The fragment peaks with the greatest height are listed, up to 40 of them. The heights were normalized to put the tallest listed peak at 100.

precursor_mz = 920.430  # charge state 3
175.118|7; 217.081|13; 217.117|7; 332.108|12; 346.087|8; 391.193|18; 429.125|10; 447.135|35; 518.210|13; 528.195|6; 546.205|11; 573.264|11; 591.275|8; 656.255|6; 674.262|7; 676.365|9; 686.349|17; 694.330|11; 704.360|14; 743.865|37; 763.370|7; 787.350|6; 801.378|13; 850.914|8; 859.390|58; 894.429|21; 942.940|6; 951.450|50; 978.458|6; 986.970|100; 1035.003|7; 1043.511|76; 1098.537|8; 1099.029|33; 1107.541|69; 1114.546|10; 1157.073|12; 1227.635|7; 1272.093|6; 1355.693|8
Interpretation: TDDDVQLANSVDVGSLRDPQQDSER (confidence 0.99)
Chemical formula: C110H179N35O48
Intensity explained: 87%
Protein: quinol--cytochrome-c reductase (KIW84_033120, A0A9D4XW23)
Position in protein: 214-238
Observed mass: 2758.268 Da
Order not fixed by the main ion series: T1-D2, G14-D18, P19-D22, S23-E24
Peak labels:
175.118,y1
217.081,b2
332.108,b3
346.087,internal DDD
391.193,y3
429.125,b4-H2O
447.135,b4
518.210,a5
528.195,b5-H2O
546.205,b5
656.255,b6-H2O
674.262,b6
694.330,y12++
743.865,y13++
787.350,b7
801.378,y14++
850.914,y15++
859.390,y7
894.429,y16++
942.940,y17-NH3++
951.450,y17++
978.458,y18-NH3++
986.970,y18++
1035.003,y19-NH3++
1043.511,y19++
1098.537,y20-H2O++
1099.029,y20-NH3++
1107.541,y20++
1157.073,y21++
1272.093,y23++

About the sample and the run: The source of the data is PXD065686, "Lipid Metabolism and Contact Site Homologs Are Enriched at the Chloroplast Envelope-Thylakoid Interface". The origin of the sample is Lathyrus oleraceus. Sample conditions: material: chloroplast membrane fraction; extract: sucrose gradient membrane fraction, in-gel tryptic digest. Proteins were proteolysed with trypsin. For these measurements the instrument was Orbitrap Eclipse.